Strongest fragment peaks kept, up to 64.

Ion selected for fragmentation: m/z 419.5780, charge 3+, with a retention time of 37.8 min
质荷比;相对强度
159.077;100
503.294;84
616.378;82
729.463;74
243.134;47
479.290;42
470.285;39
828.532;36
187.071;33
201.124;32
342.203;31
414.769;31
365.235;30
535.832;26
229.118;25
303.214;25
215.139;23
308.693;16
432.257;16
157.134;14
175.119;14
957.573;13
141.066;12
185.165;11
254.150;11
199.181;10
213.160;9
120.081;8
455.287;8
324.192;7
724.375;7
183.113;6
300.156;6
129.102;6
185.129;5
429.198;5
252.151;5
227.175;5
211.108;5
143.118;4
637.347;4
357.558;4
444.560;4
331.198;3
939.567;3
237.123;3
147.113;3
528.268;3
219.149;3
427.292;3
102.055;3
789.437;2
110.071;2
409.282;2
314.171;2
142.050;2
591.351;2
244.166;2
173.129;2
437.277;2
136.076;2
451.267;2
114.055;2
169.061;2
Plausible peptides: {"DAIEVLIAEKR": 0.99}
PTMs: none; Formula: C55H97N15O18; Calculated monoisotopic mass: 1255.7136 Da; Error: -1.1 ppm; Cleavages seen: 9 of 10; From protein: Aromatase (CYP19A1, P11511); Species: Homo sapiens; Precursor neutral mass: 1255.712 Da; Stretches of unproven order: D1-A2
Annotated peaks: 159.077 = a2 | 503.294 = y4 | 616.378 = y5 | 729.463 = y6 | 243.134 = internal IE | 479.290 = y8^2 | 470.285 = y8-18^2 | 828.532 = y7 | 187.071 = b2 | 201.124 = internal EV-28 | 342.203 = internal IEV | 414.769 = y7^2 | 365.235 = y6^2 | 535.832 = y9^2 | 229.118 = internal EV | 303.214 = y2 | 215.139 = internal IE-28 | 308.693 = y5^2 | 432.257 = y3 | 157.134 = internal AI-28 | 175.119 = y1 | 957.573 = y8 | 185.165 = internal VL-28 | 199.181 = internal LI-28 | 213.160 = internal VL | 455.287 = internal IEVL | 324.192 = internal IEV-18 | 300.156 = b3 | 185.129 = internal AI | 429.198 = b4 | 252.151 = y4^2 | 227.175 = internal LI | 211.108 = internal EV-18 | 357.558 = y9^3 | 939.567 = y8-18 | 528.268 = b5 | 102.055 = immonium E | 314.171 = internal AIE | 169.061 = b2-18

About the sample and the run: Derived from Homo sapiens. Experimental condition: clinical group: histologically normal; time: fetal; material: placenta; extract: SDS-PAGE gel protein fractionation; method: gel fractionation, LTQ Orbitrap Velos; fraction: 11. Digested with trypsin. The fragments were produced by HCD.